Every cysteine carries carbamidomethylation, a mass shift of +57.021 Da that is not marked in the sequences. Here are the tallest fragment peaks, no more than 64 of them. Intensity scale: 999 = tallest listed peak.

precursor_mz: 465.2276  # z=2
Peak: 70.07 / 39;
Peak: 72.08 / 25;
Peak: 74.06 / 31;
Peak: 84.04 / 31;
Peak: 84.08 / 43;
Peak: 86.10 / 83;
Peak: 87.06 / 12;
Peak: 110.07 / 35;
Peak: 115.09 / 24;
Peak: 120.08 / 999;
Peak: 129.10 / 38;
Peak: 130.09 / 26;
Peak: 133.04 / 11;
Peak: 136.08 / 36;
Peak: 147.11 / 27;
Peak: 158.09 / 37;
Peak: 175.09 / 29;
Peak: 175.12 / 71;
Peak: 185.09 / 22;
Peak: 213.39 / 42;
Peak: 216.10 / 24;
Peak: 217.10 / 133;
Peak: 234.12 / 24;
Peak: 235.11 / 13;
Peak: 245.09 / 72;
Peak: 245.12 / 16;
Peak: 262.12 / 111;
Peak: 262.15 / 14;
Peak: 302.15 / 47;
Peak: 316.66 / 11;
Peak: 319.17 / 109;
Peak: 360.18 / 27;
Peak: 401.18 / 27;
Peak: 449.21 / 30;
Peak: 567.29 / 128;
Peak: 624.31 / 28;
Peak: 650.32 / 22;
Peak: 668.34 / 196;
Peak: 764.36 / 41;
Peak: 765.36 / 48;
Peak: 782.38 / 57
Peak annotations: 175.12 is y1 +R; 262.15 is y2 +S; 319.17 is y3 +G; 567.29 is y5 +TF; 668.34 is y6 +T; 782.38 is y7 +N; 262.12 is b2 +FN; 158.09 is y1-NH3; 302.15 is y3-NH3; 449.21 is y4-NH3; 650.32 is y6-H2O; 765.36 is y7-NH3; 245.09 is b2-NH3; 234.12 is a2; 216.10 is int. NT; 74.06 is T immonium; 87.06 is N immonium; 120.08 is F immonium
Likeliest peptide: FNTTFGSR
Posterior probability: 99%
Modifications: none | Elemental formula: C41H60N12O13 | Precursor mass error: +0.4 ppm | Intensity explained: 72% | Backbone bonds with an ion: 6 of 7 | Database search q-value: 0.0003 | Protein match: RNA helicase (DPMN_135998, A0A9D4JDD9) | Residues: 720-727 | Taxon: Dreissena polymorpha | Measured neutral mass: 928.441 Da | Residues whose order the peaks leave open: T4-F5

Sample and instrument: The sample was obtained from Dreissena polymorpha. The sample was digested using trypsin. MS used: Q Exactive.